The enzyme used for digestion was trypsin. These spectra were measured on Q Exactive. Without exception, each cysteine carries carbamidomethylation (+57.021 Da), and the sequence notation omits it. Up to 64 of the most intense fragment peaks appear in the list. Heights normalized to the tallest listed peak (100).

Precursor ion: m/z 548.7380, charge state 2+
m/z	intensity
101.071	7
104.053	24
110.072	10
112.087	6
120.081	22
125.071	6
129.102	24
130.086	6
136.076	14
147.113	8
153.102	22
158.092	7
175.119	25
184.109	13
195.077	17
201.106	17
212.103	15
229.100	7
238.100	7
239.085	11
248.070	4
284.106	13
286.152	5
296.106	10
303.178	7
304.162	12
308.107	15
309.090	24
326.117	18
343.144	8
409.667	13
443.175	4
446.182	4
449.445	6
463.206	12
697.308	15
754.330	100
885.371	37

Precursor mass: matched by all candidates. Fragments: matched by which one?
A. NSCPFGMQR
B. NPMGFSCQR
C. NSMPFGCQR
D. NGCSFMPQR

Option B.

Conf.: very strong, 99%
Annotation: 175.119 [y1], 303.178 [y2], 463.206 [y3], 697.308 [y5], 754.330 [y6], 885.371 [y7], 212.103 [b2], 343.144 [b3], 158.092 [y1-NH3], 286.152 [y2-NH3], 446.182 [y3-NH3], 195.077 [b2-NH3], 326.117 [b3-NH3], 184.109 [a2], 201.106 [internal-PM-CO], 229.100 [internal-PM], 248.070 [internal-SC], 101.071 [Imm-Q], 104.053 [Imm-M], 112.087 [Imm-R-NH3], 120.081 [Imm-F]